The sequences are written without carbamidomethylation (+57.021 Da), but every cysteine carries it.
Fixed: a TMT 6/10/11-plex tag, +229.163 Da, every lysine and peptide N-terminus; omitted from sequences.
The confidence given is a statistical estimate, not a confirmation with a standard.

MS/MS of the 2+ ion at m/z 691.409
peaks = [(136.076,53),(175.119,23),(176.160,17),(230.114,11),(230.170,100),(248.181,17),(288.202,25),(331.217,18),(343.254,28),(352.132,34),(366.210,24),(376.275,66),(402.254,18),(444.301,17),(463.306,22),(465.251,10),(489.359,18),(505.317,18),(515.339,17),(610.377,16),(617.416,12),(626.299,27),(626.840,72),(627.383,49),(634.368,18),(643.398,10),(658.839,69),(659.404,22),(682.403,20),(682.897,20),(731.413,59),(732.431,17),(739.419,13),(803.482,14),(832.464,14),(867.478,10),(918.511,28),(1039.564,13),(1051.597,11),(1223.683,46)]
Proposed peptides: {"TALQESFK": 0.99}
Matched intensity: 29%; Bonds covered: 6 of 7; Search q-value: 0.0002; Measured neutral mass: 1380.803 Da; Order not shown by the fragments: S6-F7
Fragment assignments: 230.170 is whole tag, 331.217 is b1, 376.275 is y1, 402.254 is b2, 515.339 is b3, 610.377 is y3, 643.398 is b4, 682.403 is parent-18(2+), 682.897 is parent-17(2+), 739.419 is y4, 867.478 is y5, 1051.597 is y7

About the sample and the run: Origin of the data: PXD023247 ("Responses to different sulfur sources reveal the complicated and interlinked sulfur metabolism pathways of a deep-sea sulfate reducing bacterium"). Derived from Oceanidesulfovibrio marinus. Enzyme used for proteolysis: trypsin. The measurements used Q Exactive Plus as the mass spectrometer and HCD for fragmentation.